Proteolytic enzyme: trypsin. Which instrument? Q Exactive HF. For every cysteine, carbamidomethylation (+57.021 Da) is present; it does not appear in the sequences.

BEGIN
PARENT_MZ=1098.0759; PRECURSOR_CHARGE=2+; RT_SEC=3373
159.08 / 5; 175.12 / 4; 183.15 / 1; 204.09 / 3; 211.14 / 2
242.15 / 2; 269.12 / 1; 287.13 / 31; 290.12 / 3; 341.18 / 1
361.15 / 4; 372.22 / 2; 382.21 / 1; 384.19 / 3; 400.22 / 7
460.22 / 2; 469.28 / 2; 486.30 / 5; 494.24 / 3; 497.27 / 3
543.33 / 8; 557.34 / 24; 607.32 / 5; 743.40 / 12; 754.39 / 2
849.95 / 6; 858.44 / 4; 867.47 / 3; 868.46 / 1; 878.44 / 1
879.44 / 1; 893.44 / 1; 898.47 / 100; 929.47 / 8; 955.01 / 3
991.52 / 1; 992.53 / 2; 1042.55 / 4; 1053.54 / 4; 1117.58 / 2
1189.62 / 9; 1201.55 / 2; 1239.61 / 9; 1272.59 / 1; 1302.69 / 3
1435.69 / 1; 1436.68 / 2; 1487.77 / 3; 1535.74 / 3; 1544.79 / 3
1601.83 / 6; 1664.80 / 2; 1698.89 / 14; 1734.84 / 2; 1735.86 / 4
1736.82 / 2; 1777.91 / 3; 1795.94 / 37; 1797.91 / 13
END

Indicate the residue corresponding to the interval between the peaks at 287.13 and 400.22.
The interval measures 113.09 and matches leucine or isoleucine (L/I), residue mass 113.08.

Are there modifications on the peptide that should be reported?
No, nothing to report.

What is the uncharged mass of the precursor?
The calculation (m/z − 1.00728) × 2 returns 2194.137 Da.

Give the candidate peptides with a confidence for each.
SAQLPPGGGQIFIADADAPTLR, 0.99

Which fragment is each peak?
  159.08 b2
  175.12 y1
  183.15 LP-28 internal
  211.14 LP internal
  242.15 QL internal
  269.12 b3-18
  287.13 b3
  372.22 y3-17
  382.21 b4-18
  400.22 b4
  469.28 y4-17
  486.30 y4
  494.24 PPGGGQ internal
  497.27 b5
  557.34 y5
  743.40 y7
  849.95 y17^2
  858.44 y8
  893.44 b10
  898.47 y18^2
  929.47 y9
  955.01 y19^2
  1042.55 y10
  1189.62 y11
  1302.69 y12
  1487.77 y14
  1544.79 y15
  1601.83 y16
  1698.89 y17
  1777.91 y18-18
  1795.94 y18

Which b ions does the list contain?
b2, b3, b4, b5 and b10.